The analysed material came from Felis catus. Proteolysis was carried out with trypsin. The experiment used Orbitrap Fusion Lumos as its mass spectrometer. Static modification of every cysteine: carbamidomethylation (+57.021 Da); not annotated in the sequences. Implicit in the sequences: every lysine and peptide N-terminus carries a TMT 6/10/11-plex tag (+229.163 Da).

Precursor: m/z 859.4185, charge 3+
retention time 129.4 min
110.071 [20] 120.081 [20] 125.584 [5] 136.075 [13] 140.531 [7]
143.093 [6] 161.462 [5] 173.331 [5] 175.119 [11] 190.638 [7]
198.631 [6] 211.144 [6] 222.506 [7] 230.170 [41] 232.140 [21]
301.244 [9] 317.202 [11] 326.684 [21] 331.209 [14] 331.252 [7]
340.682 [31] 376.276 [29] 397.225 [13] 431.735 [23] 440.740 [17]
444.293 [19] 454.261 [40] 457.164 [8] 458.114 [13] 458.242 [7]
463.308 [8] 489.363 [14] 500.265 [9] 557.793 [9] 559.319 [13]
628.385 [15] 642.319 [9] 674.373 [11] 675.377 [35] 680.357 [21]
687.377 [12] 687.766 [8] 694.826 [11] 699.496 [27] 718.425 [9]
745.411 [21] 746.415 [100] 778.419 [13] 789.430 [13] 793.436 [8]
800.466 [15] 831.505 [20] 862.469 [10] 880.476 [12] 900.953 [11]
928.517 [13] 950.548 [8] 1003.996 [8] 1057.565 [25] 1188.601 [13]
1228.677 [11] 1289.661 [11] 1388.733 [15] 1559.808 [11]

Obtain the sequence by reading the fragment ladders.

Precursor record: m/z 859.4185 | charge 3+ | neutral mass 2575.234 Da.

Beginning at water plus a proton (19.018), read the y ions from the C-terminus:
y1 175.119: +156.101 = R
y2 232.140: +57.021 = G
y3 331.209: +99.069 = V
y4 444.293: +113.084 = L/I
y5 559.319: +115.026 = D
y6 687.377: +128.058 = Q
y7 800.466: +113.089 = L/I
y8 928.517: +128.051 = Q
y9 1057.565: +129.048 = E
y10 1188.601: +131.036 = M
Delta (MH+ - last y): 1387.64 = an unassigned stretch

b ions read from the N-terminal end; the starting point is a proton (1.007):
b1 317.202: +316.195 = S with the terminal +229.16
b2 454.261: +137.059 = H
b4 680.357: +226.096 = a gap consistent with E + P
b5 793.436: +113.079 = L/I
b6 880.476: +87.040 = S

Across the two ladders, b 880.476 to the complement of y 1188.601: 508.17 = an unassigned stretch

Sequence with mass gaps: SH<226.096>LS<508.17>MEQLQDLVGR. Mass does not tell L from I, so L stands for either.

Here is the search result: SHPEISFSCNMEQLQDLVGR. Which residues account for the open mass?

The gap of 226.096 is PE, calculated 226.095.
The gap of 508.17 is FSC[+57.0215]N, calculated 508.174.
The whole peptide comes to 2575.236 Da, against 2575.234 measured.

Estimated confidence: very strong
Ion assignments:
ion	m/z
Imm-H	110.071
Imm-F	120.081
y1	175.119
cleaved tag	230.170
y2	232.140
b1	317.202
y3	331.209
b4(2+)	340.682
b5(2+)	397.225
b6-H2O(2+)	431.735
b6(2+)	440.740
y4	444.293
b2	454.261
b8(2+)	557.793
y5	559.319
b4	680.357
y6	687.377
b10(2+)	694.826
b5	793.436
y7	800.466
b6-H2O	862.469
b6	880.476
y8	928.517
y9	1057.565
y10	1188.601